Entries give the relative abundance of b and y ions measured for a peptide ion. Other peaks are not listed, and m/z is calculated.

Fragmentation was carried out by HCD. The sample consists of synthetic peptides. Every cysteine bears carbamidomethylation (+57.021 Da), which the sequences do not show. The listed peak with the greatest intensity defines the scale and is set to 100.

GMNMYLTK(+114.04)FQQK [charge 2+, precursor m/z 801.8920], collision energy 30
    147.1128 14 "y1+"
    189.0692 18 "b2+"
    275.1714 11 "y2+"
    303.1122 83 "b3+"
    403.2299 14 "y3+"
    434.1526 16 "b4+"
    550.2984 46 "y4+"
    585.3193 6 "y8++"
    597.2159 10 "b5+"
    650.8395 7 "y9++"
    707.8610 7 "y10++"
    710.3000 8 "b6+"
    792.4363 38 "y5+"
    893.4839 100 "y6+"
    1006.5680 98 "y7+"
    1053.4856 6 "b8+"
    1169.6313 84 "y8+"
    1300.6719 18 "y9+"
    1414.7147 7 "y10+"

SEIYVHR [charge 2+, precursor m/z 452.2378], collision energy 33
    175.1190 33 "y1+"
    217.0819 60 "b2+"
    287.6584 4 "y4++"
    312.1779 19 "y2+"
    330.1660 9 "b3+"
    344.2005 5 "y5++"
    411.2463 39 "y3+"
    493.2293 1 "b4+"
    574.3096 100 "y4+"
    687.3937 52 "y5+"
    816.4363 3 "y6+"

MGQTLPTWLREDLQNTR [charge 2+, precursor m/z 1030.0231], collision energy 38
    175.1190 35 "y1+"
    189.0692 7 "b2+"
    276.1666 10 "y2+"
    317.1278 33 "b3+"
    390.2096 1 "y3+"
    418.1755 28 "b4+"
    518.2681 7 "y4+"
    531.2595 7 "b5+"
    572.8071 2 "y9++"
    631.3522 100 "y5+"
    657.3372 2 "b11++"
    665.8467 2 "y10++"
    729.3600 4 "b7+"
    746.3792 14 "y6+"
    764.8970 16 "y12++"
    821.4390 7 "y13++"
    875.4218 11 "y7+"
    935.9921 2 "y15++"
    964.5029 4 "y16++"
    1313.6671 11 "b11+"
    1428.6940 28 "b12+"
    1528.7866 2 "y12+"

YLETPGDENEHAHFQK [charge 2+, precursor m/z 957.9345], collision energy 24
    275.1714 8 "y2+"
    277.1547 35 "b2+"
    406.1973 29 "b3+"
    422.2398 17 "y3+"
    507.2449 39 "b4+"
    559.2987 14 "y4+"
    630.3358 12 "y5+"
    656.2892 3 "y11++"
    704.8157 90 "y12++"
    747.3182 6 "b13++"
    755.3395 68 "y13++"
    767.3947 11 "y6+"
    776.3461 8 "b7+"
    819.8608 32 "y14++"
    820.8524 9 "b14++"
    876.4028 10 "y15++"
    884.8817 12 "b15++"
    896.4373 3 "y7+"
    1010.4802 8 "y8+"
    1139.5228 17 "y9+"
    1148.4742 3 "b10+"
    1285.5331 3 "b11+"
    1311.5713 14 "y11+"
    1356.5702 6 "b12+"
    1408.6240 100 "y12+"
    1493.6292 6 "b13+"
    1509.6718 8 "y13+"
    1638.7142 7 "y14+"
    1640.6976 6 "b14+"

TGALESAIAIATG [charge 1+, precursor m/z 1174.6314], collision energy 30
    159.0764 4 "b2+"
    177.0870 1 "y2+"
    230.1135 29 "b3+"
    248.1241 2 "y3+"
    343.1976 46 "b4+"
    361.2082 2 "y4+"
    432.2453 1 "y5+"
    472.2402 54 "b5+"
    559.2722 18 "b6+"
    630.3093 100 "b7+"
    743.3934 69 "b8+"
    814.4305 92 "b9+"
    927.5146 19 "b10+"
    998.5517 5 "b11+"

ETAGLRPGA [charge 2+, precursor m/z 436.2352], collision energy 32
    200.6188 9 "y4++"
    231.0975 3 "b2+"
    359.1561 1 "b4+"
    400.2303 100 "y4+"
    513.3143 5 "y5+"
    570.3358 26 "y6+"
    641.3729 31 "y7+"
    742.4206 2 "y8+"

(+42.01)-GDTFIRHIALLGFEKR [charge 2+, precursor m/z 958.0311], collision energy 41
    175.1190 100 "y1+"
    215.0663 10 "b2+"
    303.2139 70 "y2+"
    316.1139 54 "b3+"
    432.2565 3 "y3+"
    463.1823 28 "b4+"
    491.7589 13 "b8++"
    527.2775 28 "b9++"
    576.2664 7 "b5+"
    579.3250 3 "y4+"
    583.8195 4 "b10++"
    592.3510 4 "y10++"
    636.3464 13 "y5+"
    670.4015 3 "y11++"
    726.9435 2 "y12++"
    732.3675 21 "b6+"
    749.4304 10 "y6+"
    800.4777 2 "y13++"
    851.0016 21 "y14++"
    862.5145 10 "y7+"
    869.4265 19 "b7+"
    933.5516 34 "y8+"
    982.5105 4 "b8+"
    1046.6357 22 "y9+"
    1053.5476 9 "b9+"
    1183.6946 26 "y10+"
    1279.7157 3 "b11+"
    1336.7372 4 "b12+"

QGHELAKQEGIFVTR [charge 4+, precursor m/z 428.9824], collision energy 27
    175.1190 13 "y1+"
    188.1212 3 "y3++"
    261.6554 16 "y4++"
    276.1666 47 "y2+"
    323.1462 3 "b3+"
    360.1807 2 "b10+++"
    375.2350 71 "y3+"
    382.7061 2 "b7++"
    452.1888 3 "b4+"
    522.3035 100 "y4+"
    528.9546 2 "y14+++"
    539.3062 2 "y9++"
    539.7675 21 "b10++"
    565.2729 10 "b5+"
    596.3094 9 "b11++"
    631.3668 2 "y11++"
    635.3875 4 "y5+"
    636.3100 17 "b6+"
    669.8437 2 "b12++"
    692.4090 7 "y6+"
    764.4050 2 "b7+"
    821.4516 5 "y7+"
    949.5101 3 "y8+"

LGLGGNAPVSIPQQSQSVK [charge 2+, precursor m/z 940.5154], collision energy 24
    147.1128 2 "y1+"
    246.1812 1 "y2+"
    333.2133 3 "y3+"
    398.2398 1 "b5+"
    461.2718 2 "y4+"
    512.2827 4 "b6+"
    548.3038 4 "y5+"
    583.3198 18 "b7+"
    649.3591 4 "y12++"
    676.3624 3 "y6+"
    684.8777 1 "y13++"
    770.4099 2 "y15++"
    779.4410 11 "b9+"
    798.9207 4 "y16++"
    804.4210 1 "y7+"
    855.4626 3 "y17++"
    866.4730 4 "b10+"
    883.9734 2 "y18++"
    901.4738 100 "y8+"
    979.5571 26 "b11+"
    1014.5579 7 "y9+"
    1101.5898 16 "y10+"
    1200.6583 2 "y11+"
    1297.7111 48 "y12+"
    1332.7271 1 "b14+"
    1368.7482 6 "y13+"
    1482.7911 1 "y14+"

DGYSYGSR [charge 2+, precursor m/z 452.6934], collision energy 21
    173.0557 8 "b2+"
    175.1190 2 "y1+"
    262.1510 2 "y2+"
    285.1375 2 "y5++"
    319.1725 28 "y3+"
    336.1190 18 "b3+"
    366.6692 14 "y6++"
    423.1510 7 "b4+"
    482.2358 38 "y4+"
    569.2678 100 "y5+"
    732.3311 11 "y6+"
    789.3526 1 "y7+"

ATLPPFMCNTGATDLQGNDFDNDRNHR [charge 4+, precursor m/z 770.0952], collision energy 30
    173.0921 15 "b2+"
    175.1190 22 "y1+"
    291.6646 10 "y4++"
    406.1995 14 "y6++"
    426.2208 2 "y3+"
    537.2472 33 "y8++"
    594.7607 4 "y9++"
    651.7822 5 "y10++"
    680.2928 100 "y11++"
    744.3221 59 "y12++"
    758.3906 11 "b7+"
    800.8642 70 "y13++"
    811.3918 5 "y6+"
    858.3777 41 "y14++"
    908.9015 46 "y15++"
    931.4015 75 "y24+++"
    944.4200 21 "y16++"
    972.9308 48 "y17++"
    1023.4547 12 "y18++"
    1080.4761 10 "y19++"
    1160.4915 9 "y20++"
    1477.6450 4 "b14+"

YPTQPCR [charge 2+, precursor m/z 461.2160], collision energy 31
    175.1190 5 "y1+"
    261.1234 12 "b2+"
    331.1580 2 "y5++"
    335.1496 1 "y2+"
    362.1711 5 "b3+"
    379.6843 100 "y6++"
    432.2024 70 "y3+"
    490.2296 3 "b4+"
    560.2609 29 "y4+"
    661.3086 79 "y5+"
    758.3614 36 "y6+"

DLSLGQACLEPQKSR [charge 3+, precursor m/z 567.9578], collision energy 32
    175.1190 5 "y1+"
    229.1183 37 "b2+"
    262.1510 9 "y2+"
    308.1823 5 "y5++"
    316.1503 20 "b3+"
    390.2459 7 "y3+"
    429.2344 4 "b4+"
    509.2609 18 "y8++"
    544.7795 27 "y9++"
    608.8088 11 "y10++"
    615.3573 78 "y5+"
    637.3195 100 "y11++"
    685.3515 3 "b7+"
    693.8616 32 "y12++"
    737.3776 78 "y13++"
    744.3999 30 "y6+"
    857.4839 24 "y7+"
    1017.5146 34 "y8+"
    1088.5518 35 "y9+"
    1273.6317 5 "y11+"

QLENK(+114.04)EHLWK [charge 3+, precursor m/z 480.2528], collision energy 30
    147.1128 88 "y1+"
    242.1499 13 "b2+"
    292.1712 26 "y4++"
    333.1921 100 "y2+"
    356.6925 14 "y5++"
    371.1925 3 "b3+"
    446.2762 47 "y3+"
    477.7614 37 "y6++"
    534.7829 67 "y7++"
    553.7831 10 "b8++"
    583.3351 57 "y4+"
    599.3042 55 "y8++"
    646.8228 21 "b9++"
    655.8462 24 "y9++"
    712.3777 43 "y5+"
    954.5156 10 "y6+"
    1068.5585 3 "y7+"